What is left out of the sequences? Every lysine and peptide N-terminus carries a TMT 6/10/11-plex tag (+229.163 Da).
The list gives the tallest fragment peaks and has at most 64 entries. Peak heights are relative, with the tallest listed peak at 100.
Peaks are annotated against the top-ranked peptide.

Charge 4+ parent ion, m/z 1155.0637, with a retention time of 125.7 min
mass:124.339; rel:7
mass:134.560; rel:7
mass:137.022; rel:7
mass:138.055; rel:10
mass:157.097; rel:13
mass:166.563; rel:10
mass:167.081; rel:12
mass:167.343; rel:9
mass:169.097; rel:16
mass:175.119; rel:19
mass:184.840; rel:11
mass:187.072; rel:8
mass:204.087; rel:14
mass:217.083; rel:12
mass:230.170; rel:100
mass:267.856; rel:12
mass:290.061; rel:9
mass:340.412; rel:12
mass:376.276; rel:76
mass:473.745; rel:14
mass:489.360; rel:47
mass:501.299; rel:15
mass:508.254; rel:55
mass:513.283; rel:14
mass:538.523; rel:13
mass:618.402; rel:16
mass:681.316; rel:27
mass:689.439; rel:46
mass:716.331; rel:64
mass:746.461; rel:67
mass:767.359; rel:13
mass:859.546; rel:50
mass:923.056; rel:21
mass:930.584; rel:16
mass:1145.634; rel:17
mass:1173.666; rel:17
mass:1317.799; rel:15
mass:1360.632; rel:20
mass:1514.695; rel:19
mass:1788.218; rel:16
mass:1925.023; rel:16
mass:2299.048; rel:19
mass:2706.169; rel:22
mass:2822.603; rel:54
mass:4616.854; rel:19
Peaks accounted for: tag ion at 230.170, y1+ at 376.276, y5+ at 746.461, b12-H3PO4++ at 716.331, b8-H3PO4++ at 508.254, y6+ at 859.546, y2+ at 489.360, y4+ at 689.439, y13++ at 923.056, b11-H3PO4+ at 1360.632, y18++ at 1145.634, y3+ at 618.402, internal PA at 169.097, y7+ at 930.584, b2+ at 501.299, b7++ at 473.745, internal DT at 217.083, internal GE at 187.072
Interpretation: RDTAGSES[+79.9663]ESEATPSPAEESGSGEDKEVEISAIGAEIK
How sure: 0.80

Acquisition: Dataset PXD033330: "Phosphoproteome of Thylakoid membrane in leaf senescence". Sample: Arabidopsis thaliana. Sample details: material: leaf thylakoid membrane; extract: phosphopeptides (Fe3+-NTA IMAC enrichment); fraction: 03. Protein cleavage by trypsin. Data were collected on Q Exactive.